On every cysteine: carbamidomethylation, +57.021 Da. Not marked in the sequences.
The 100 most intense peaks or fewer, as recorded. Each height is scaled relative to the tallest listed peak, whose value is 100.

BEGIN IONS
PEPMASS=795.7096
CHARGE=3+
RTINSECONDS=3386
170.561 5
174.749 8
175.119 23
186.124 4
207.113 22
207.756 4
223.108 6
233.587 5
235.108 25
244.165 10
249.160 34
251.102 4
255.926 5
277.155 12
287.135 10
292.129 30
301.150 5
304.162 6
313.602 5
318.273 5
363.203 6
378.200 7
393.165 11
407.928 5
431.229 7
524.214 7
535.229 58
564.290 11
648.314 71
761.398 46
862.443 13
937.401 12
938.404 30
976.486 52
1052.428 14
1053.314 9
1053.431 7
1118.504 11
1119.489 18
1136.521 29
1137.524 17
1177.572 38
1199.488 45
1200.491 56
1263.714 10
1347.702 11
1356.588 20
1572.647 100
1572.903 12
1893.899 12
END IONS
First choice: IYTAQTGDTGQLCNTLLACER, probability 99%
Modifications: only the fixed ones
Mass error: -1.3 ppm
Share of listed intensity explained: 43%
Bonds covered: 10 of 20
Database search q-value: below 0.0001
Organism: Schistosoma mansoni
Measured neutral mass: 2384.107 Da
Order taken from the database: I1-Y2, A4-Q11, L12-C13, A18-C19
Fragment annotation: {"175.119": "y_1", "304.162": "y_2", "535.229": "y_4", "648.314": "y_5", "761.398": "y_6", "862.443": "y_7", "976.486": "y_8", "277.155": "b_2", "378.200": "b_3", "1136.521": "b_11", "287.135": "y_2-NH3", "431.229": "b_4-H2O", "1118.504": "b_11-H2O", "1119.489": "b_11-NH3", "249.160": "a_2", "301.150": "TAQ internal", "1137.524": "b_11 isotope"}
Another precursor seems to contribute: AYGVFDEEDGNAFR [z=2] - b_2 235.108, b_3 292.129, y_5 564.290, y_8 937.401, y_9 1052.428, y_10 1199.488

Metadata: Species: Schistosoma mansoni. Recorded for this sample: material: esophageal fragment of adult worm; time: adult, 45 days after mouse infection. The proteins had been digested by trypsin. Source instrument: Q Exactive HF.